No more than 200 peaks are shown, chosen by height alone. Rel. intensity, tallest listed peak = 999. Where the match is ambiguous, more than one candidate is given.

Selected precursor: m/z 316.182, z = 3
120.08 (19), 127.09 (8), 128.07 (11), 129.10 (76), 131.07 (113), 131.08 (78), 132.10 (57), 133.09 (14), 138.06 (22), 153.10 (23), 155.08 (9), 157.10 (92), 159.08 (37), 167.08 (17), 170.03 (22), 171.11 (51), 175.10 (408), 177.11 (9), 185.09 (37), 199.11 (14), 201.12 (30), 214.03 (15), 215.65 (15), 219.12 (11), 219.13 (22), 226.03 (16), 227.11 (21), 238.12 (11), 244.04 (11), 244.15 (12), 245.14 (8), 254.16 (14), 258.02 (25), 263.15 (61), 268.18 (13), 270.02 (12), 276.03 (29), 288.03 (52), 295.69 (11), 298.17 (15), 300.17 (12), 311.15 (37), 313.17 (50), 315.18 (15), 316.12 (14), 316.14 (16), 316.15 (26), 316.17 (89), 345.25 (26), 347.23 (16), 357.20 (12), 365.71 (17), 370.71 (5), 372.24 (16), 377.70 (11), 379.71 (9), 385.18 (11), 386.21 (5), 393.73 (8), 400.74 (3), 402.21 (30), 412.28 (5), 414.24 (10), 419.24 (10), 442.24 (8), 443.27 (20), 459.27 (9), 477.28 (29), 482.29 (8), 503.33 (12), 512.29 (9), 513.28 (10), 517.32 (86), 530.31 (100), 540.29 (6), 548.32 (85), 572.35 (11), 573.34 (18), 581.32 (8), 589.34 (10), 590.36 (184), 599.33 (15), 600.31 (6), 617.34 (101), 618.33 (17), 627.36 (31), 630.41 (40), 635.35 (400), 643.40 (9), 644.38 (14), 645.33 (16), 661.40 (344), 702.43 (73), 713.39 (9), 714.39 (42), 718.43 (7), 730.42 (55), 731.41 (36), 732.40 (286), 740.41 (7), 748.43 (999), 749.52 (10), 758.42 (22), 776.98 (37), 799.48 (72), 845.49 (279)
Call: TPSASRKSL
Estimated confidence: 99%
Theoretical neutral mass: 945.5243 Da
Share of listed intensity explained: 47%
Backbone bonds with an ion: 8 of 8
Interpreted peaks: internal-SA-CO 131.08 | y1 132.10 | internal-PS-CO 157.10 | internal-SA 159.08 | internal-PS-H2O 167.08 | a2 171.11 | internal-PS 185.09 | b2 199.11 | y2-H2O 201.12 | y2 219.13 | y5²⁺ 295.69 | internal-ASR 315.18 | y3 347.23 | y7-H2O²⁺ 365.71 | internal-SRK 372.24 | internal-SASR 402.21 | y8-H2O²⁺ 414.24 | internal-ASRK 443.27 | internal-SRKS 459.27 | y4 503.33 | y5-H2O 572.35 | y5-NH3 573.34 | y5 590.36 | b6 600.31 | internal-PSASRK 627.36 | y6-H2O 643.40 | y6-NH3 644.38 | y6 661.40 | y7-H2O 730.42 | y7-NH3 731.41 | y7 748.43 | y8 845.49

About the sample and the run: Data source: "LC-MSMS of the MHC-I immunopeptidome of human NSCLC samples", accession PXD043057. Species of origin: Homo sapiens. Enzyme: none (no digestion step). What were the spectra measured on? orbitrap.